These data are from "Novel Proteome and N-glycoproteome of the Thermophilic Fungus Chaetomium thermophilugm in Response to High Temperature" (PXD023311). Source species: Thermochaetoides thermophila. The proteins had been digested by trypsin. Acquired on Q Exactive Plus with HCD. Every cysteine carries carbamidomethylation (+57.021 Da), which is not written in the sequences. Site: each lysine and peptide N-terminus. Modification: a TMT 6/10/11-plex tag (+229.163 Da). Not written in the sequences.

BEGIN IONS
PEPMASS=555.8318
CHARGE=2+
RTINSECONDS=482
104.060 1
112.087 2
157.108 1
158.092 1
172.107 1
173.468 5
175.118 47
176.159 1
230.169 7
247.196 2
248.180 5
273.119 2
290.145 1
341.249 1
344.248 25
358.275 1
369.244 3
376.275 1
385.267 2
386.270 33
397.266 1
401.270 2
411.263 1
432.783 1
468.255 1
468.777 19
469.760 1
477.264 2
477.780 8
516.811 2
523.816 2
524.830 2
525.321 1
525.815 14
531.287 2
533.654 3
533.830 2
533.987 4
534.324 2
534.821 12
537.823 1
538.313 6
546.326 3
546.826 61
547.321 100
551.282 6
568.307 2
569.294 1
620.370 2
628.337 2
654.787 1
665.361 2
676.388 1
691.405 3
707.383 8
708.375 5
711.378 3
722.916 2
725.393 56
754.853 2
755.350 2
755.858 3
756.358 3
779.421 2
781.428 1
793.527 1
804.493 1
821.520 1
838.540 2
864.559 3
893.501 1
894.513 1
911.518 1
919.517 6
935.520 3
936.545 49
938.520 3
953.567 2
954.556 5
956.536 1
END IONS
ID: RPPGALDR, fairly confident, 95%
Modifications: only the fixed ones
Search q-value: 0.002
Measured neutral mass: 1109.649 Da
Residues whose order the peaks leave open: G4-L6
Fragment ions: 112.09 [imm R-NH3], 157.11 [y1-H2O], 158.09 [y1-NH3], 175.12 [y1], 230.17 [tag ion], 273.12 [y2-NH3], 290.15 [y2], 358.28 [a1], 386.27 [b1], 411.26 [b6^2], 468.78 [b7^2], 531.29 [y5], 546.83 [p-H2O^2], 547.32 [p-NH3^2], 551.28 [int(PPGALD)], 620.37 [b4-NH3], 628.34 [y6], 691.41 [b5-NH3], 707.38 [y7-H2O], 725.39 [y7], 793.53 [a6], 804.49 [b6-NH3], 821.52 [b6], 919.52 [b7-NH3], 936.55 [b7]